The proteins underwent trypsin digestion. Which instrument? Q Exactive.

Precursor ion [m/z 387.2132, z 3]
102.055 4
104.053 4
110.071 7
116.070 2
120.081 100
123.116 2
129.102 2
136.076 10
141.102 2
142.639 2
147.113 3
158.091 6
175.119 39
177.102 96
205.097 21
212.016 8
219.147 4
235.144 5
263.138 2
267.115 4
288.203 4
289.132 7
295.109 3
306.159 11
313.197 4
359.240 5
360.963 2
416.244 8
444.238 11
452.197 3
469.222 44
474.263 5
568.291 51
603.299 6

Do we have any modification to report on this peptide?
No, there is none to report.

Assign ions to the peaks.
175.119 = y1, 359.240 = y3, 474.263 = y4, 603.299 = y5, 313.197 = b3, 444.238 = b4, 158.091 = y1-NH3, 416.244 = a4, 102.055 = imm(E), 104.053 = imm(M)

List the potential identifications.
RGVMIEDIAR
Assignment confidence: 0.99

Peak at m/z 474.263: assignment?
The ion y4 gives the peak at m/z 474.263; it corresponds to the last 4 residues (DIAR), charge 1+.

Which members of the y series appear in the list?
y1, y3, y4 and y5.